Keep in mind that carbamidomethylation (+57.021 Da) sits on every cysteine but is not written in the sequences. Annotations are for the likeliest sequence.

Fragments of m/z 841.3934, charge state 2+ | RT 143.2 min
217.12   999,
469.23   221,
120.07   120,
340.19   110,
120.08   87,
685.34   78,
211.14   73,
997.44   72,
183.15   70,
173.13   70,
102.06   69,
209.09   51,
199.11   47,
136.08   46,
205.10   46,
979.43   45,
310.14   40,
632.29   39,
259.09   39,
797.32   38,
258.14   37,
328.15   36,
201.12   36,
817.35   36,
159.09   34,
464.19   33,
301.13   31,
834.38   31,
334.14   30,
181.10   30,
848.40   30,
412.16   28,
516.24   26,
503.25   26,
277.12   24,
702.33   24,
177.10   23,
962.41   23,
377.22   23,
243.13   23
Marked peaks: y1 +T 120.07; y2 +P 217.12; y6 685.34; y7 +Y 848.40; b2 +SI 201.12; b3 +G 258.14; b7 834.38; b8 +Y 997.44; y1-H2O 102.06; y2-H2O 199.11; y3-H2O 328.15; b5-H2O 516.24; b6-H2O 702.33; b7-NH3 817.35; b8-H2O 979.43; a2 173.13; internal-GF-CO 177.10; internal-PL-CO 183.15; internal-GF 205.10; internal-PL 211.14; internal-LE 243.13; internal-EE 259.09; internal-FE 277.12; internal-WN 301.13; internal-GFE 334.14; internal-PLE 340.19; internal-WNY 464.19; internal-PLEE 469.23; internal-YPLE 503.25; imm. F 120.08; imm. Y 136.08; imm. W 159.09
Interpretation: SIGFEWNYPLEEPT
Posterior probability: 0.90
Competing matches: none
PTMs: none; Share of listed intensity explained: 91%; Species: Homo sapiens; Observed mass: 1680.772 Da

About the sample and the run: The sample was taken from Homo sapiens. Recorded for this sample: material: stimulated saliva; extract: LysC and trypsin digest; method: nano-LC C18 reversed phase, Q Exactive HF, top12 DDA HCD. Fragmentation was carried out by HCD.